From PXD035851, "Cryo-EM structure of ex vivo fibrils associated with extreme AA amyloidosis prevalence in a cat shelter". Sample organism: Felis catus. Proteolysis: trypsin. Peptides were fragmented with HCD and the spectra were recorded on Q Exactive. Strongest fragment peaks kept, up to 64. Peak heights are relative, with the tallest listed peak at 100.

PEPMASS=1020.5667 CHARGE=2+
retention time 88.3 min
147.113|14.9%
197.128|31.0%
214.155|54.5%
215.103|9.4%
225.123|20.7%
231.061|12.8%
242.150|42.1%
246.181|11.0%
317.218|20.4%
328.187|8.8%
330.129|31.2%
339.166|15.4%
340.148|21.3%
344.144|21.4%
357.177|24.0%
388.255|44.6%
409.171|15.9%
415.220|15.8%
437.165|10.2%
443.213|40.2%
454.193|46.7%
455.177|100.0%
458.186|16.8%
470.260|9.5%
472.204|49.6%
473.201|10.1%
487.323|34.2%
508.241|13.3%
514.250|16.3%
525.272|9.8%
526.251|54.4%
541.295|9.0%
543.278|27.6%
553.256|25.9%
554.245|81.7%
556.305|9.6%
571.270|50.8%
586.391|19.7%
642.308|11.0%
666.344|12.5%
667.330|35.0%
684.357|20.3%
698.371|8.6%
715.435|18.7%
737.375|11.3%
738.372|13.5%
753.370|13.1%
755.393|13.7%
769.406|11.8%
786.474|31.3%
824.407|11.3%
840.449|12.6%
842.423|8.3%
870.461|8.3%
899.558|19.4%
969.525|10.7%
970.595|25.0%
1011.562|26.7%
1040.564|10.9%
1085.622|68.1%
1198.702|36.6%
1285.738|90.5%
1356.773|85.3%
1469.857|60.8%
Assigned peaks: 147.113 [y1], 246.181 [y2], 317.218 [y3], 388.255 [y4], 487.323 [y5], 586.391 [y6], 715.435 [y7], 786.474 [y8], 899.558 [y9], 970.595 [y10], 1085.622 [y11], 1198.702 [y12], 1285.738 [y13], 1356.773 [y14], 1469.857 [y15], 242.150 [b2], 357.177 [b3], 472.204 [b4], 571.270 [b5], 684.357 [b6], 755.393 [b7], 842.423 [b8], 225.123 [b2-NH3], 339.166 [b3-H2O], 340.148 [b3-NH3], 454.193 [b4-H2O], 455.177 [b4-NH3], 553.256 [b5-H2O], 554.245 [b5-NH3], 666.344 [b6-H2O], 667.330 [b6-NH3], 738.372 [b7-NH3], 824.407 [b8-H2O], 214.155 [a2], 543.278 [a5], 1011.562 [precursor-H2O^2], 215.103 [int(DV)], 231.061 [int(DD)], 328.187 [int(DVL)], 330.129 [int(DDV)], 344.144 [int(LDD)], 443.213 [int(LDDV)]
Peptide: QLDDVLASIDALAEVVAAVK 99%
Modifications: none | Theoretical neutral mass: 2039.1150 Da | Share of listed intensity explained: 81% | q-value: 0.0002 | Protein match: FMN hydroxy acid dehydrogenase domain-containing protein (HAO2, A0ABI8A0E3) | Species: Felis catus | Residues the ladder does not order: Q1-L2